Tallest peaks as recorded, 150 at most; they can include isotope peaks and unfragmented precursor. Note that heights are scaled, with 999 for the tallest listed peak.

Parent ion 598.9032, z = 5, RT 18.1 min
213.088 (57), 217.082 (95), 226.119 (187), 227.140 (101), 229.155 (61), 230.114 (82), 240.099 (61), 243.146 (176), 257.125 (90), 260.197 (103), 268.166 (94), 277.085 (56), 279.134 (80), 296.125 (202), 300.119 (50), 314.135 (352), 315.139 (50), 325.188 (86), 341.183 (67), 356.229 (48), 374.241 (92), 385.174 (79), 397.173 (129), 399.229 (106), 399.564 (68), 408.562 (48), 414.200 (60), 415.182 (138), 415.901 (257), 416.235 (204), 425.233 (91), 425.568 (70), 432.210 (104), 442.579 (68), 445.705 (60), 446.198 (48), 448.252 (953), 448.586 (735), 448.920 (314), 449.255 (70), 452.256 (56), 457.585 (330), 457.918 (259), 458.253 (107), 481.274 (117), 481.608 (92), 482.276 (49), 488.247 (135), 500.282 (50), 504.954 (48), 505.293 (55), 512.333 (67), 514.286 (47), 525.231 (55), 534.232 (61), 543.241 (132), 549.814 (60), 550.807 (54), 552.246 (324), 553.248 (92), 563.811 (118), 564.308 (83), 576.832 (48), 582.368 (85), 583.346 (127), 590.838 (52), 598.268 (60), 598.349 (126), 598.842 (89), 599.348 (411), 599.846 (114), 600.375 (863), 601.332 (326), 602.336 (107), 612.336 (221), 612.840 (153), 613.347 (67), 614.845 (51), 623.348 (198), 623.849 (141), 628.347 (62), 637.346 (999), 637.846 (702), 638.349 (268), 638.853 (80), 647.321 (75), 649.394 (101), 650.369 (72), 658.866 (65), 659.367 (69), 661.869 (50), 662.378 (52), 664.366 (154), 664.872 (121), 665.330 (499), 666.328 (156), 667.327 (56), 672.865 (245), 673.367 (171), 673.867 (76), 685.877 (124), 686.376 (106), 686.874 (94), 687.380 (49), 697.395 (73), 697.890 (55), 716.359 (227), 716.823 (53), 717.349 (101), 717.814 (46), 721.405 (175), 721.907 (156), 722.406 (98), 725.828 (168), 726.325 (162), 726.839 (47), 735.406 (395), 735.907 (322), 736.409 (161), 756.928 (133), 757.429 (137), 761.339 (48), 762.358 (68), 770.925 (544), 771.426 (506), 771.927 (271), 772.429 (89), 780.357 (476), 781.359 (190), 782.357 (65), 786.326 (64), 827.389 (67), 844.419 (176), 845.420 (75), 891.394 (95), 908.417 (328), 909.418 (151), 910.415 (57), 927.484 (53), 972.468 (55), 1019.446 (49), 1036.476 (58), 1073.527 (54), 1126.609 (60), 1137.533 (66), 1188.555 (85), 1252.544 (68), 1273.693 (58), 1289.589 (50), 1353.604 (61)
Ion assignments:
  217.082 int(TD)
  226.119 b3-NH3
  230.114 int(TQ)
  243.146 b3
  257.125 int(QQ)
  268.166 int(PVA)
  277.085 y2-H2O
  296.125 int(PTD-H2O)
  314.135 int(PTD)
  315.139 int(PTD) isotope
  356.229 b4
  385.174 int(APTD)
  415.182 int(PTDT)
  425.233 b11+++
  425.568 b11+++ isotope
  445.705 y7-H2O++
  446.198 y7-NH3++
  457.585 b12+++
  457.918 b12+++ isotope
  458.253 b12+++ 2nd isotope
  488.247 y4-CH4SO
  500.282 int(IRTE)
  512.333 b5
  514.286 b14+++
  534.232 y4-H2O
  543.241 int(PTDTQ)
  552.246 y4
  553.248 y4 isotope
  563.811 b10++
  564.308 b10++ isotope
  601.332 y5-CH4SO
  602.336 y5-CH4SO isotope
  628.347 b11-H2O++
  637.346 b11++
  637.846 b11++ isotope
  638.349 b11++ 2nd isotope
  638.853 b11++ 3rd isotope
  647.321 y5-H2O
  649.394 b6
  665.330 y5
  666.328 y5 isotope
  667.327 y5 2nd isotope
  685.877 b12++
  686.376 b12++ isotope
  686.874 b12++ 2nd isotope
  687.380 b12++ 3rd isotope
  716.359 y6-CH4SO
  716.823 y12-H2O++
  725.828 y12++
  726.325 y12++ isotope
  735.406 b13++
  735.907 b13++ isotope
  736.409 b13++ 2nd isotope
  761.339 y13++
  770.925 b14++
  771.426 b14++ isotope
  771.927 b14++ 2nd isotope
  772.429 b14++ 3rd isotope
  780.357 y6
  781.359 y6 isotope
  782.357 y6 2nd isotope
  844.419 y7-CH4SO
  845.420 y7-CH4SO isotope
  891.394 y7-NH3
  908.417 y7
  909.418 y7 isotope
  910.415 y7 2nd isotope
  927.484 b17++
  1019.446 y8-NH3
  1036.476 y8
  1073.527 y9-CH4SO
  1126.609 b10
  1137.533 y9
  1188.555 y10-CH4SO
  1252.544 y10
  1273.693 b11
  1353.604 y11
Peptide matches:
1. GGKIRHKEGYFPVAPTDTQQDIRTEM[Oxidation] (confident)
Mods: oxidation on M26; Chemical formula: C129H204N38O42S; Theoretical neutral mass: 2989.4716 Da; Share of listed intensity explained: 57%; Bonds covered: 17 of 25; From protein: Glutamine synthetase (glnA, A0A0K2G9R8); Protein positions: 169-194; Precursor neutral mass: 2989.480 Da

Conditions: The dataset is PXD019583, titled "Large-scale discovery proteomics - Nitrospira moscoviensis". The sample was taken from Nitrospira moscoviensis. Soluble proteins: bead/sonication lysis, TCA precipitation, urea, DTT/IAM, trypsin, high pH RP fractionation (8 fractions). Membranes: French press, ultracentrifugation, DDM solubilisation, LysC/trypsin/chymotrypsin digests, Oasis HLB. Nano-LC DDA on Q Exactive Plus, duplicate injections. Sample conditions: strain: M-1; genome: NZ_CP011801.1; material: cells; medium: NOB mineral salts medium with nitrite; setting: membrane bioreactor, steady state; extract: membrane protein fraction (DDM solubilised). Proteins were cut into peptides with chymotrypsin.